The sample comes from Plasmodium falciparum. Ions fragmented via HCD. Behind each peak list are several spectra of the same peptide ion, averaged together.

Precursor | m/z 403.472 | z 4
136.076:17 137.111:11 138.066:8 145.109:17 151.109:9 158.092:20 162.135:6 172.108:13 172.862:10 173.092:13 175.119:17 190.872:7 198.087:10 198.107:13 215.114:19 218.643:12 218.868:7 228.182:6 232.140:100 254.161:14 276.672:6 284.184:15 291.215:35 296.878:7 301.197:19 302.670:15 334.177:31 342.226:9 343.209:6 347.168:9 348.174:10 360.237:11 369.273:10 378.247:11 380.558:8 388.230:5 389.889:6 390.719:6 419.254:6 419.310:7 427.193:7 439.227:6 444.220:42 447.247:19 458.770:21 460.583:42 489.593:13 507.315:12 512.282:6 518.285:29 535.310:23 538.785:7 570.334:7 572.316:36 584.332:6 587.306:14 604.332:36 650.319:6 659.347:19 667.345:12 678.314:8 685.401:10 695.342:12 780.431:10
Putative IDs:
1. (itraq4)-RYAC(cam)LSK(itraq4)PDGR [near certain]
PTMs: an iTRAQ 4-plex tag on the N-terminus, carbamidomethylation on C4 and an iTRAQ 4-plex tag on K7 | Chemical formula: C63[13C]6H115N21[15N]2O19S | Calculated mass: 1609.8602 Da | Matched intensity: 54% | Backbone bonds with an ion: 7 of 10 | Source protein: Adenylate kinase 1 (AK1, Q8IJV6) | Location: 20-30 | Residues the ladder does not order: Y2-A3, L5-K7
Annotated peaks: 136.076 is imm(Y), 145.109 is tag ion, 151.109 is b(1)^2, 158.092 is y(1)-NH3, 175.119 is y(1), 215.114 is y(2)-NH3, 232.140 is y(2), 342.226 is internal-SK(itraq4)-H2O, 347.168 is y(3), 348.174 is b(4)^2, 360.237 is internal-SK(itraq4), 389.889 is b(7)^3, 427.193 is y(4)-NH3, 439.227 is b(6)-H2O^2, 444.220 is y(4), 447.247 is b(2)-NH3, 458.770 is y(7)^2, 460.583 is b(9)^3, 507.315 is a(3), 518.285 is b(3)-NH3, 535.310 is b(3), 538.785 is y(8)^2, 572.316 is internal-SK(itraq4)PD, 584.332 is b(7)^2, 667.345 is a(4), 678.314 is b(4)-NH3, 695.342 is b(4)